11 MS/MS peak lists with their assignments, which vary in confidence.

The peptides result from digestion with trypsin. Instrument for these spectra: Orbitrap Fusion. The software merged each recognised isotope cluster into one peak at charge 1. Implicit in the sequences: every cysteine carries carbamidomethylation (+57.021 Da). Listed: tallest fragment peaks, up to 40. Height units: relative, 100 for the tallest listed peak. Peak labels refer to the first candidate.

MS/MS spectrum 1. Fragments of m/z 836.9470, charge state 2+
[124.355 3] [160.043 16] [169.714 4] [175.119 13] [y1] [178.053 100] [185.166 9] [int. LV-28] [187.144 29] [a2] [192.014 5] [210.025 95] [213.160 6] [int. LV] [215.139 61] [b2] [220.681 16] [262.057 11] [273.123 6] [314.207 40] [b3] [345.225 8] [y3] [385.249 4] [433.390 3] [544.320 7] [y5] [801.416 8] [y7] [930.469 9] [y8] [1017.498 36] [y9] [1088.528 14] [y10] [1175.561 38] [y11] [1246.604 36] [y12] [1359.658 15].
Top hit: TLVIASASEQQ(deam)AQVAR (low); else TLVIASASEQ(deam)QAQVAR (low)
The doubt is over which residue is modified.

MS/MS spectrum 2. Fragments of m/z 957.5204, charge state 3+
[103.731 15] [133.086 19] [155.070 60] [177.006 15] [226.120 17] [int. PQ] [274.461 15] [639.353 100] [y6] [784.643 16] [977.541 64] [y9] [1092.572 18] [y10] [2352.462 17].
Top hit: IADQGPVPLALVTTSGSGLDPQLPPQAAR selected as M+1 (low)

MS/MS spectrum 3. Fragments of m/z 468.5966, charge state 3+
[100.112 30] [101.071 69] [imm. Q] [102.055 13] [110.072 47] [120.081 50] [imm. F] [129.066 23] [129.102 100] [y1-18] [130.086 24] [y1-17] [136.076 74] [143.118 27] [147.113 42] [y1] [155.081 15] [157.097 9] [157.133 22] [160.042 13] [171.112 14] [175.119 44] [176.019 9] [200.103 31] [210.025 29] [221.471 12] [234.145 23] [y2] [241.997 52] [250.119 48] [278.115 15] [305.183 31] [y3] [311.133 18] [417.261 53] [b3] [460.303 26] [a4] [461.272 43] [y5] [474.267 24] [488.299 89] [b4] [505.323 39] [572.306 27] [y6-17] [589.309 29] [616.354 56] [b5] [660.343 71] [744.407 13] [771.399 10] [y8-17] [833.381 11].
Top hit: RIFAQQAQGVASK (very high)

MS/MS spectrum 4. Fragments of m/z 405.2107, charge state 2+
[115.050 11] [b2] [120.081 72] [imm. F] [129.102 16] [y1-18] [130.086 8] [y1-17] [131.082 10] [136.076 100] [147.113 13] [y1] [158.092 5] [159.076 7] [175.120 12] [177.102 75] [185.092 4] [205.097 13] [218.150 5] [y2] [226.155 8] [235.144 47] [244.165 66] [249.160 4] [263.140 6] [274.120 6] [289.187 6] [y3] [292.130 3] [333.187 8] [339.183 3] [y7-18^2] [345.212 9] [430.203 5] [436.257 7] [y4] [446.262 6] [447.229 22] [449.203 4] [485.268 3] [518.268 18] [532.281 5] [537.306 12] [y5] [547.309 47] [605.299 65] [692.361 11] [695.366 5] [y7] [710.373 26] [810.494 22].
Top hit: GGGTTFAAK (high)

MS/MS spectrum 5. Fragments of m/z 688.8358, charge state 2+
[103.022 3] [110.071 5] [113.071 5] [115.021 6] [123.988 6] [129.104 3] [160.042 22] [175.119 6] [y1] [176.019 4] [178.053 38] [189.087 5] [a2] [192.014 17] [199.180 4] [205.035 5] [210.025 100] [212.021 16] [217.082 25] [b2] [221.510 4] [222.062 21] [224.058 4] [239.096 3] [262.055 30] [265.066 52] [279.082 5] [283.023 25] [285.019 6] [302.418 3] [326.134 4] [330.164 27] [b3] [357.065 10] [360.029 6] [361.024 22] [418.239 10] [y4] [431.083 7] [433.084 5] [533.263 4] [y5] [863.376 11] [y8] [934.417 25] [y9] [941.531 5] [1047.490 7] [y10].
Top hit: SELIASNEN(deam)GSVR (very high)

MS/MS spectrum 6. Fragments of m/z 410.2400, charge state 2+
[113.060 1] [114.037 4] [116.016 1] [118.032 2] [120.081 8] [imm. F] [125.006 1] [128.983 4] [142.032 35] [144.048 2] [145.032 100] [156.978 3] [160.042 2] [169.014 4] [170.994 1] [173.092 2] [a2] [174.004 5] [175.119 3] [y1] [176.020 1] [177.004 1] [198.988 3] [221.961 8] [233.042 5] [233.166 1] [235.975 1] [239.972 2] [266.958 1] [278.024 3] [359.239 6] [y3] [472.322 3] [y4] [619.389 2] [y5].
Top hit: EAFIALR (moderate)

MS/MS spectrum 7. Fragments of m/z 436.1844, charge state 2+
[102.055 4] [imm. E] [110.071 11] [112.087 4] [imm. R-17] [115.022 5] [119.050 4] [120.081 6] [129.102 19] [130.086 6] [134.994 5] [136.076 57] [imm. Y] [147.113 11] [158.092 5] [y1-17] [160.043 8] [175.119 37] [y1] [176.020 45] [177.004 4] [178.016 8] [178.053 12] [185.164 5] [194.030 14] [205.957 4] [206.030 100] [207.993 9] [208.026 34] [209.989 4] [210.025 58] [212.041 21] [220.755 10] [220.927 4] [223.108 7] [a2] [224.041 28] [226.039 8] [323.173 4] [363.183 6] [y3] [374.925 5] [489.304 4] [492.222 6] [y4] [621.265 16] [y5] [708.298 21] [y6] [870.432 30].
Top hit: YSEEGMR (very high)

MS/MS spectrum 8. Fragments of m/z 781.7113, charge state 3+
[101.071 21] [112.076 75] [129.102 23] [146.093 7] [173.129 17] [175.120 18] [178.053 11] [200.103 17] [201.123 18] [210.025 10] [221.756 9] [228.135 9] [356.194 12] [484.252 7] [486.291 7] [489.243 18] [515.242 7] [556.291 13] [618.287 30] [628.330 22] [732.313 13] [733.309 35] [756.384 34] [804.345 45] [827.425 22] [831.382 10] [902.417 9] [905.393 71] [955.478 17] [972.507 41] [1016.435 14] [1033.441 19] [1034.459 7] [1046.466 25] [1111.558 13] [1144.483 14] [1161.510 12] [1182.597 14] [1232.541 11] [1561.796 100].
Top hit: no confident match

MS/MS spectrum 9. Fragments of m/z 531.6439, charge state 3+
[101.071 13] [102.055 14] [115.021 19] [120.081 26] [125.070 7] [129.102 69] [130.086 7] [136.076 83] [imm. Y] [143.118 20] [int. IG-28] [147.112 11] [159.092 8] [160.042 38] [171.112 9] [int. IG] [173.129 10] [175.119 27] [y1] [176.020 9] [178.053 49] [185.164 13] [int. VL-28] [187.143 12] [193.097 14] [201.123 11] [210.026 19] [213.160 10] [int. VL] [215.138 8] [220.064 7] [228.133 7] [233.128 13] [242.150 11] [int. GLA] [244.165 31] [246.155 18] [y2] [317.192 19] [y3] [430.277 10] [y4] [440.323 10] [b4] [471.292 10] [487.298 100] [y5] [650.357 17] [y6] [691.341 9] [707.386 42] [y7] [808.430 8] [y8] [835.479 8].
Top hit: KVLVIGSSTGYGLAAR selected as M+1 (very high)

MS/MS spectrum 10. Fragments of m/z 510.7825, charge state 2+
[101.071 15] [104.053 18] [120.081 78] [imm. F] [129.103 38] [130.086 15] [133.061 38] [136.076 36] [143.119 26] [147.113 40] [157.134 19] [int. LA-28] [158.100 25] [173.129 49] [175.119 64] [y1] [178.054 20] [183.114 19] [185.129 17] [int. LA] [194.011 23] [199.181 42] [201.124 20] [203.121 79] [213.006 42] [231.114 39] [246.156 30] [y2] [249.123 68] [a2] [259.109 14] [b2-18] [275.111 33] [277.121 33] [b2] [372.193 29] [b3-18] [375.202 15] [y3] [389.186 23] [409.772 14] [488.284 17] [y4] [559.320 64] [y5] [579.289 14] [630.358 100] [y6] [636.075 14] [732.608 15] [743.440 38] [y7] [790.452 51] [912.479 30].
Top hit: EFLAALEAR selected as M+1 (very high)

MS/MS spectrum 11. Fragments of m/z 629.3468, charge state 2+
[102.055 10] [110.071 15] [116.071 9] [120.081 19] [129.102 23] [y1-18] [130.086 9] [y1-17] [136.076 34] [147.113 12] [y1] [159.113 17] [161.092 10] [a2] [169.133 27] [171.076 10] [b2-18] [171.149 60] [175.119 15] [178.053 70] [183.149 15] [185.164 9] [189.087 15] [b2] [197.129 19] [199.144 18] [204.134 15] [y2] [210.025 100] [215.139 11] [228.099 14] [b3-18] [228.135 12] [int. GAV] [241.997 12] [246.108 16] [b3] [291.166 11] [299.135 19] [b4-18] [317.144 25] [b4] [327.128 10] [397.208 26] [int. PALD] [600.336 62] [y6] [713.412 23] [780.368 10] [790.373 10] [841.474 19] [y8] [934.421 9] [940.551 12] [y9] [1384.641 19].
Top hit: STGAVQIPALDGK selected as M+1 (very high)